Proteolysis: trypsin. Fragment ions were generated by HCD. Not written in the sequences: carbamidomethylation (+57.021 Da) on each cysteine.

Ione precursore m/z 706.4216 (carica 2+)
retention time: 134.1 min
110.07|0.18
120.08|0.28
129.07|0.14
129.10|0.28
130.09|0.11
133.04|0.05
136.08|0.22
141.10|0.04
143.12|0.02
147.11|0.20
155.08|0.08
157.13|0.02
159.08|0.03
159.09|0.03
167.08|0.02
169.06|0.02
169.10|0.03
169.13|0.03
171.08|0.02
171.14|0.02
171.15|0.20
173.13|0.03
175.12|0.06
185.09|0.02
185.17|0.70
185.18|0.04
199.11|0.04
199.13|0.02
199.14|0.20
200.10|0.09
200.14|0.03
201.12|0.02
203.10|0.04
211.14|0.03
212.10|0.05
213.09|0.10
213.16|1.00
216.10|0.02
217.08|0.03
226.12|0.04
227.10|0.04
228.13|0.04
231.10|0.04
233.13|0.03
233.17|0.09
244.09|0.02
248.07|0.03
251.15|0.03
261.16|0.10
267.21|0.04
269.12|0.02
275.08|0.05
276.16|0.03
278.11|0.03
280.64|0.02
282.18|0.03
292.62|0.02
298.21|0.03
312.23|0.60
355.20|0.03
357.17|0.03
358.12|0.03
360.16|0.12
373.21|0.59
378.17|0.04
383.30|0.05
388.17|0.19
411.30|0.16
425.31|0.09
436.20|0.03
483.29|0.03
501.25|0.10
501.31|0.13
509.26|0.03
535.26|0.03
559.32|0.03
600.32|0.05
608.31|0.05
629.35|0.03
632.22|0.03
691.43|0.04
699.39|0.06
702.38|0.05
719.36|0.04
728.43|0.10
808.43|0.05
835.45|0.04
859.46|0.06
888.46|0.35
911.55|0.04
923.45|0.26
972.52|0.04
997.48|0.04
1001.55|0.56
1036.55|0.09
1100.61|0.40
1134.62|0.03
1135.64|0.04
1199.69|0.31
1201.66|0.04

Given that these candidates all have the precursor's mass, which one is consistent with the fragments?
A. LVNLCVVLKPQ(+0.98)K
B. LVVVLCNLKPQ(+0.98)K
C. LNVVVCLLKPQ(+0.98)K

LVVVLCNLKPQ(+0.98)K, labeled B. Matched b and y fragment ions: 9 for A, 13 for B and 6 for C.

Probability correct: 99%
Ions assigned:
m/z 147.11: y1
m/z 276.16: y2
m/z 373.21: y3
m/z 501.31: y4
m/z 728.43: y6
m/z 888.46: y7
m/z 1001.55: y8
m/z 1100.61: y9
m/z 1199.69: y10
m/z 213.16: b2
m/z 312.23: b3
m/z 411.30: b4
m/z 911.55: b8
m/z 129.10: y1-H2O
m/z 130.09: y1-NH3
m/z 355.20: y3-H2O
m/z 483.29: y4-H2O
m/z 185.17: a2
m/z 383.30: a4
m/z 171.15: int. VV-CO
m/z 199.11: int. PQ(+0.98)-CO
m/z 199.14: int. VV
m/z 200.14: int. NL-CO
m/z 227.10: int. PQ(+0.98)
m/z 228.13: int. NL
m/z 275.08: int. CN
m/z 298.21: int. VVV
m/z 388.17: int. LCN
m/z 501.25: int. LCNL
m/z 133.04: imm. C(cam)